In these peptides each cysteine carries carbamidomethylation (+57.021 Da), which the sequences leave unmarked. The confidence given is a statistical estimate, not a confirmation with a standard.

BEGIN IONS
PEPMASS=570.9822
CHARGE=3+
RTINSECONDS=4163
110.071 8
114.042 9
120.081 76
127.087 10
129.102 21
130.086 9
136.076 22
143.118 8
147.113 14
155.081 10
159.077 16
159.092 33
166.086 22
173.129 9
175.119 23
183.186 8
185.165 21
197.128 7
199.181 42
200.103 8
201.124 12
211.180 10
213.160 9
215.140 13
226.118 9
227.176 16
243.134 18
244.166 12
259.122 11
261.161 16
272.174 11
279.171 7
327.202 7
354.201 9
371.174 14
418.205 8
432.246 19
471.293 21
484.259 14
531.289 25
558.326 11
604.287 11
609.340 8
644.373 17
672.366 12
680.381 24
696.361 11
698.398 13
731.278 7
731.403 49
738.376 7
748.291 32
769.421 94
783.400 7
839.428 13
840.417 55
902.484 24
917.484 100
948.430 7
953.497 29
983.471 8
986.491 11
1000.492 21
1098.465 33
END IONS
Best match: CPLIITMLPNSPQVK (confident, 99%)
Mods: only the fixed ones
Elemental formula: C76H131N19O21S2
Monoisotopic mass: 1709.9208 Da
Precursor mass error: +2.3 ppm
Explained intensity: 19%
Bond coverage: 7 of 14
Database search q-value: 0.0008
Neutral mass: 1709.925 Da
Assignments: y1-H2O = 129.102 | y1-NH3 = 130.086 | y1 = 147.113 | b3 = 371.174 | y4 = 471.293 | b4 = 484.259 | y5 = 558.326 | y6 = 672.366 | b6-H2O = 680.381 | y7 = 769.421

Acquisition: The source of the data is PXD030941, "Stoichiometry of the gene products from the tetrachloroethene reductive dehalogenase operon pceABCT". The sample was digested using trypsin. The spectra were recorded on Orbitrap Exploris 480.